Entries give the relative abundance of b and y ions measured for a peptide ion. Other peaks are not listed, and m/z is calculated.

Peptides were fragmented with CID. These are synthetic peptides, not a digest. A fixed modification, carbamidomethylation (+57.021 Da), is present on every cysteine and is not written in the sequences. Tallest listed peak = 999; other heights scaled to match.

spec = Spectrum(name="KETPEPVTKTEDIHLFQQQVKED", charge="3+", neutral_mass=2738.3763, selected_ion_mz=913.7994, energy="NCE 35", peaks=[(258.145, 13, "b2"), (263.087, 2, "y2"), (359.193, 66, "b3"), (391.182, 149, "y3"), (391.208, 149, "b7++"), (456.245, 9, "b4"), (490.251, 60, "y4"), (511.251, 8, "y8++"), (556.303, 8, "b10++"), (585.288, 70, "b5"), (618.309, 37, "y5"), (620.825, 11, "b11++"), (636.323, 63, "y10++"), (678.338, 118, "b12++"), (682.341, 9, "b6"), (692.865, 354, "y11++"), (734.880, 71, "b13++"), (746.368, 46, "y6"), (750.378, 118, "y12++"), (781.409, 76, "b7"), (803.410, 134, "b14++"), (859.952, 432, "b15++"), (865.423, 160, "y14++"), (874.427, 74, "y7"), (882.457, 103, "b8"), (929.471, 23, "y15++"), (933.486, 164, "b16++"), (979.995, 56, "y16++"), (997.515, 260, "b17++"), (1010.552, 55, "b9"), (1021.495, 282, "y8"), (1029.529, 15, "y17++"), (1061.544, 210, "b18++"), (1078.055, 377, "y18++"), (1111.599, 57, "b10"), (1125.574, 387, "b19++"), (1134.579, 246, "y9"), (1142.576, 30, "y19++"), (1175.108, 999, "b20++"), (1191.103, 775, "y20++"), (1239.155, 40, "b21++"), (1240.642, 64, "b11"), (1241.627, 390, "y21++"), (1271.638, 102, "y10"), (1303.677, 6, "b22++"), (1306.148, 197, "y22++"), (1355.669, 217, "b12"), (1384.722, 89, "y11"), (1468.753, 48, "b13"), (1499.749, 17, "y12"), (1605.812, 8, "b14"), (1628.792, 7, "y13"), (1718.896, 10, "b15"), (1729.839, 13, "y14"), (1857.934, 3, "y15"), (1865.964, 4, "b16"), (1958.982, 5, "y16"), (1994.023, 2, "b17")])

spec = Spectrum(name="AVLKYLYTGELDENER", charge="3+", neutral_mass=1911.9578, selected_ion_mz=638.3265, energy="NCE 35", peaks=[(284.197, 20, "b3"), (288.181, 19, "b5++"), (304.162, 36, "y2"), (331.641, 13, "y5++"), (388.183, 196, "y6++"), (412.292, 38, "b4"), (418.204, 147, "y3"), (426.255, 12, "b7++"), (452.704, 39, "y7++"), (476.779, 80, "b8++"), (481.215, 163, "y8++"), (505.289, 36, "b9++"), (531.739, 240, "y9++"), (547.247, 250, "y4"), (569.811, 416, "b10++"), (575.355, 51, "b5"), (613.270, 255, "y10++"), (626.353, 947, "b11++"), (662.274, 999, "y5"), (669.812, 27, "y11++"), (683.866, 227, "b12++"), (688.439, 281, "b6"), (748.388, 252, "b13++"), (751.344, 28, "y12++"), (775.358, 424, "y6"), (805.409, 75, "b14++"), (815.391, 45, "y13++"), (851.503, 240, "b7"), (869.930, 110, "b15++"), (871.933, 324, "y14++"), (904.401, 78, "y7"), (921.468, 8, "y15++"), (952.550, 124, "b8"), (961.422, 102, "y8"), (1009.572, 39, "b9"), (1062.470, 31, "y9"), (1138.614, 308, "b10"), (1225.533, 1, "y10"), (1251.698, 7, "b11"), (1338.617, 2, "y11"), (1366.725, 4, "b12")])

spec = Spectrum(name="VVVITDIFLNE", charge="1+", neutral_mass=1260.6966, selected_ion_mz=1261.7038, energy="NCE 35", peaks=[(375.187, 3, "y3"), (411.297, 7, "b4"), (512.344, 24, "b5"), (522.256, 11, "y4"), (627.371, 180, "b6"), (635.340, 43, "y5"), (740.455, 427, "b7"), (750.367, 34, "y6"), (851.415, 87, "y7"), (887.524, 999, "b8"), (964.499, 76, "y8"), (1000.608, 871, "b9"), (1063.567, 33, "y9"), (1114.651, 451, "b10")])

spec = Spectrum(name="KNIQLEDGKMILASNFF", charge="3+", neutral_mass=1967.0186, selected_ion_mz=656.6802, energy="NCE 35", peaks=[(243.145, 7, "b2"), (299.190, 3, "b5++"), (313.155, 48, "y2"), (356.229, 7, "b3"), (421.224, 6, "b7++"), (427.198, 29, "y3"), (484.288, 14, "b4"), (514.230, 108, "y4"), (564.299, 25, "y10++"), (579.303, 18, "b10++"), (585.267, 74, "y5"), (597.372, 41, "b5"), (621.813, 32, "y11++"), (635.845, 221, "b11++"), (686.334, 6, "y12++"), (692.387, 306, "b12++"), (698.351, 71, "y6"), (726.414, 20, "b6"), (727.905, 581, "b13++"), (742.876, 6, "y13++"), (771.421, 246, "b14++"), (811.435, 10, "y7"), (828.443, 500, "b15++"), (841.441, 22, "b7"), (863.448, 12, "y15++"), (898.463, 16, "b8"), (901.977, 999, "b16++"), (920.469, 18, "y16++"), (942.475, 8, "y8"), (1026.558, 3, "b9"), (1070.570, 7, "y9"), (1127.592, 3, "y10"), (1157.598, 1, "b10"), (1242.619, 1, "y11"), (1270.682, 1, "b11"), (1454.804, 1, "b13")])

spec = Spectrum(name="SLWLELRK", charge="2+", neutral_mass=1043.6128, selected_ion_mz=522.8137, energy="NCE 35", peaks=[(147.113, 1, "y1"), (201.123, 69, "b2"), (273.174, 9, "y4++"), (303.214, 35, "y2"), (329.716, 4, "y5++"), (387.203, 182, "b3"), (416.298, 186, "y3"), (422.756, 999, "y6++"), (449.761, 28, "b7++"), (479.298, 64, "y7++"), (500.287, 70, "b4"), (545.341, 352, "y4"), (629.329, 36, "b5"), (658.425, 470, "y5"), (742.413, 5, "b6"), (844.504, 378, "y6"), (898.515, 108, "b7")])

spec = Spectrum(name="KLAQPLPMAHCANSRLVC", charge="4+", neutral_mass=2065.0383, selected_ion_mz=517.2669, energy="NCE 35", peaks=[(157.115, 1, "b3++"), (179.048, 40, "y1"), (221.145, 3, "b4++"), (242.186, 4, "b2"), (269.671, 82, "b5++"), (274.155, 2, "y4++"), (278.117, 4, "y2"), (313.223, 13, "b3"), (317.671, 2, "y5++"), (326.213, 133, "b6++"), (363.208, 3, "b10+++"), (374.692, 4, "y6++"), (391.201, 6, "y3"), (396.518, 4, "y10+++"), (410.211, 5, "y7++"), (416.551, 4, "b11+++"), (440.199, 7, "y11+++"), (440.230, 7, "b12+++"), (441.282, 98, "b4"), (472.550, 95, "y12+++"), (475.778, 8, "b9++"), (478.244, 9, "b13+++"), (490.226, 24, "y8++"), (507.255, 4, "b14+++"), (510.244, 11, "y13+++"), (538.335, 77, "b5"), (542.595, 9, "y14+++"), (544.308, 3, "b10++"), (547.302, 4, "y4"), (558.755, 3, "y9++"), (559.289, 4, "b15+++"), (585.281, 9, "y15+++"), (594.274, 9, "y10++"), (608.960, 7, "y16+++"), (624.323, 23, "b11++"), (630.006, 79, "b17+++"), (634.334, 6, "y5"), (646.655, 18, "y17+++"), (651.419, 45, "b6"), (708.321, 999, "y12++"), (716.863, 4, "b13++"), (748.377, 3, "y6"), (748.472, 3, "b7"), (760.379, 2, "b14++"), (813.389, 2, "y14++"), (819.414, 2, "y7"), (838.430, 6, "b15++"), (877.418, 5, "y15++"), (879.512, 5, "b8"), (894.972, 1, "b16++"), (944.506, 1, "b17++"), (950.549, 1, "b9"), (969.479, 1, "y17++"), (979.445, 1, "y8"), (1087.608, 1, "b10")])

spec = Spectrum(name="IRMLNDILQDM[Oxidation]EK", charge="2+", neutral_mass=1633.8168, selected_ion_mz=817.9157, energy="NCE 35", peaks=[(270.192, 47, "b2"), (276.155, 56, "y2"), (372.197, 43, "b6++"), (390.184, 41, "y6++"), (401.233, 47, "b3"), (423.191, 148, "y3"), (485.281, 74, "b8++"), (504.239, 41, "y8++"), (514.317, 83, "b4"), (538.218, 142, "y4"), (549.310, 237, "b9++"), (561.261, 60, "y9++"), (628.360, 121, "b5"), (666.276, 193, "y5"), (680.342, 125, "b11++"), (683.323, 72, "y11++"), (743.387, 999, "b6"), (744.863, 349, "b12++"), (761.374, 262, "y12++"), (779.360, 205, "y6"), (856.471, 214, "b7"), (892.444, 401, "y7"), (969.555, 305, "b8"), (1007.471, 106, "y8"), (1097.614, 294, "b9"), (1121.514, 48, "y9"), (1212.641, 451, "b10"), (1234.598, 29, "y10"), (1359.676, 100, "b11"), (1365.639, 53, "y11"), (1488.719, 156, "b12"), (1521.740, 18, "y12")])

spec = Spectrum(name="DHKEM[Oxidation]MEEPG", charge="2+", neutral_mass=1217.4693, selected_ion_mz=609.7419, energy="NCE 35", peaks=[(173.092, 52, "y2"), (253.093, 42, "b2"), (302.135, 16, "y3"), (329.137, 85, "b5++"), (381.188, 19, "b3"), (394.657, 33, "b6++"), (431.177, 345, "y4"), (459.178, 62, "b7++"), (510.231, 24, "b4"), (523.700, 324, "b8++"), (552.228, 613, "y9++"), (572.226, 999, "b9++"), (657.266, 16, "b5"), (709.253, 32, "y6"), (788.307, 702, "b6"), (838.296, 10, "y7"), (917.349, 41, "b7"), (966.391, 68, "y8"), (1046.392, 615, "b8"), (1103.450, 4, "y9")])

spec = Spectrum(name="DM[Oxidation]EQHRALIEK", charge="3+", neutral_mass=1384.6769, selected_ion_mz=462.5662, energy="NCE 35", peaks=[(147.113, 129, "y1"), (195.123, 4, "y3++"), (263.070, 110, "b2"), (276.155, 22, "y2"), (287.184, 3, "y5++"), (329.118, 6, "b5++"), (365.235, 159, "y6++"), (389.239, 56, "y3"), (392.112, 65, "b3"), (407.169, 168, "b6++"), (433.764, 397, "y7++"), (442.688, 326, "b7++"), (497.793, 329, "y8++"), (499.230, 283, "b8++"), (502.324, 59, "y4"), (520.171, 26, "b4"), (555.772, 326, "b9++"), (562.315, 948, "y9++"), (573.361, 91, "y5"), (620.293, 999, "b10++"), (635.832, 38, "y10++"), (657.230, 52, "b5"), (729.462, 1, "y6"), (813.331, 15, "b6"), (866.521, 7, "y7"), (884.368, 8, "b7"), (997.452, 13, "b8"), (1110.536, 2, "b9")])

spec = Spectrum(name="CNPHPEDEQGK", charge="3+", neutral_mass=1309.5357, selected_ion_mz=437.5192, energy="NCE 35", peaks=[(147.113, 25, "y1"), (166.600, 17, "y3++"), (204.134, 4, "y2"), (231.121, 9, "y4++"), (255.100, 18, "b4++"), (275.081, 148, "b2"), (332.193, 23, "y3"), (353.156, 10, "y6++"), (372.134, 25, "b3"), (401.682, 509, "y7++"), (425.661, 459, "b7++"), (461.235, 42, "y4"), (470.212, 33, "y8++"), (509.193, 132, "b4"), (518.738, 999, "y9++"), (554.212, 23, "b9++"), (576.262, 84, "y5"), (582.722, 28, "b10++"), (606.245, 11, "b5"), (705.305, 17, "y6"), (802.358, 139, "y7"), (979.357, 4, "b8")])

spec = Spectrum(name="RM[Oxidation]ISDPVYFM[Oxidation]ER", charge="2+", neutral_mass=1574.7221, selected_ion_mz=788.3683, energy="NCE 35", peaks=[(304.144, 9, "b2"), (304.162, 9, "y2"), (358.673, 3, "b6++"), (408.208, 2, "b7++"), (417.228, 6, "b3"), (430.702, 3, "y6++"), (451.197, 4, "y3"), (479.229, 2, "y7++"), (489.739, 2, "b8++"), (504.260, 8, "b4"), (563.273, 11, "b9++"), (580.258, 3, "y9++"), (598.265, 9, "y4"), (619.287, 781, "b5"), (636.791, 6, "b10++"), (636.800, 6, "y10++"), (701.312, 13, "b11++"), (716.340, 31, "b6"), (761.329, 46, "y5"), (815.408, 17, "b7"), (860.397, 2, "y6"), (957.450, 999, "y7"), (978.471, 21, "b8"), (1072.477, 6, "y8"), (1125.540, 13, "b9"), (1159.509, 8, "y9"), (1272.575, 21, "b10"), (1272.593, 21, "y10"), (1401.618, 26, "b11"), (1419.628, 15, "y11")])

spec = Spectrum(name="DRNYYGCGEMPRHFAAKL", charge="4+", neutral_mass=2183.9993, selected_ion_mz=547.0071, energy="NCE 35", peaks=[(166.121, 2, "y3++"), (229.471, 35, "y6+++"), (260.197, 19, "y2"), (272.135, 18, "b2"), (275.124, 17, "b4++"), (275.173, 17, "y5++"), (281.505, 5, "y7+++"), (313.856, 19, "y8+++"), (331.234, 20, "y3"), (356.656, 40, "b5++"), (385.167, 64, "b6++"), (386.178, 94, "b3"), (400.550, 24, "y10+++"), (402.271, 32, "y4"), (419.557, 89, "y11+++"), (465.182, 124, "b7++"), (470.280, 132, "y8++"), (472.901, 118, "y12+++"), (491.908, 261, "y13+++"), (493.693, 70, "b8++"), (500.543, 26, "b12+++"), (535.800, 221, "y9++"), (549.242, 45, "b4"), (549.340, 45, "y5"), (558.214, 31, "b9++"), (600.321, 122, "y10++"), (600.617, 122, "y15+++"), (623.734, 42, "b10++"), (628.832, 430, "y11++"), (638.631, 27, "y16+++"), (642.611, 24, "b16+++"), (672.261, 96, "b11++"), (685.309, 49, "b17+++"), (690.665, 103, "y17+++"), (708.847, 402, "y12++"), (712.305, 201, "b5"), (737.358, 999, "y13++"), (750.311, 21, "b12++"), (769.326, 116, "b6"), (818.841, 133, "b13++"), (818.890, 133, "y14++"), (842.500, 8, "y7"), (892.375, 29, "b14++"), (900.421, 3, "y15++"), (927.894, 11, "b15++"), (929.357, 33, "b7"), (939.552, 8, "y8"), (957.443, 2, "y16++"), (963.412, 35, "b16++"), (986.378, 8, "b8"), (1070.593, 2, "y9"), (1115.421, 14, "b9"), (1246.462, 1, "b10"), (1256.657, 1, "y11"), (1343.514, 1, "b11")])